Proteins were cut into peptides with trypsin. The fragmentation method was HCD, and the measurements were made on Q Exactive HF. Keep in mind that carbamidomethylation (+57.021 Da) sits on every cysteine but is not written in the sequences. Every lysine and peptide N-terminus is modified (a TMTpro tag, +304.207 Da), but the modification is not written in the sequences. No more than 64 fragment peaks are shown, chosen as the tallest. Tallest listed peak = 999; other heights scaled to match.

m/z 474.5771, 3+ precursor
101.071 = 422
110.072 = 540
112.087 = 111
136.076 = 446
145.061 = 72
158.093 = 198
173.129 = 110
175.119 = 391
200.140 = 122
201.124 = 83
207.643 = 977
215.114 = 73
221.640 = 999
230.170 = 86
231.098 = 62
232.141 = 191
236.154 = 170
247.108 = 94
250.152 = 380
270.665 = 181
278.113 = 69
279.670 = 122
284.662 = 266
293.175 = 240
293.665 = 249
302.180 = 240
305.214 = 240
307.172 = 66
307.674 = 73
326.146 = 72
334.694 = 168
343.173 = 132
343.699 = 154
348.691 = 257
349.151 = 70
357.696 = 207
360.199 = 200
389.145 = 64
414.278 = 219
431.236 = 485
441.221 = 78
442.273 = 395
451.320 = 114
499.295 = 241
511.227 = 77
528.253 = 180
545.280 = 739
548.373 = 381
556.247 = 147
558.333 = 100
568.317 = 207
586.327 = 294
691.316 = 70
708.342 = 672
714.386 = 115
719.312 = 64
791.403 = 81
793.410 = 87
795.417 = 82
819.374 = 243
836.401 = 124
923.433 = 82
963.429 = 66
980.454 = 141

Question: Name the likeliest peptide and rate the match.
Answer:
  HGSQYNAQGR [99%]

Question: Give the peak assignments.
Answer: immonium Q at 101.07 | immonium H at 110.07 | immonium R-NH3 at 112.09 | immonium Y at 136.08 | internal-GS at 145.06 | y1-NH3 at 158.09 | y1 at 175.12 | y2-NH3 at 215.11 | b1^2 at 221.64 | y2 at 232.14 | b2^2 at 250.15 | internal-YN at 278.11 | b3-H2O^2 at 284.66 | b3^2 at 293.67 | cleaved tag at 305.21 | y3-NH3 at 343.17 | b4-H2O^2 at 348.69 | internal-YNA at 349.15 | b4^2 at 357.70 | y3 at 360.20 | a1 at 414.28 | y4 at 431.24 | b1 at 442.27 | b2 at 499.30 | y5-NH3 at 528.25 | y5 at 545.28 | a3 at 558.33 | b3-H2O at 568.32 | b3 at 586.33 | y6-NH3 at 691.32 | y6 at 708.34 | b4 at 714.39 | y7-NH3 at 819.37 | y7 at 836.40 | y8 at 923.43 | y9-NH3 at 963.43 | y9 at 980.45

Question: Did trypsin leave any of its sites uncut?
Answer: Zero.

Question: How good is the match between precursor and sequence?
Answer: theoretical_mz=474.5783; error=-2.6 ppm.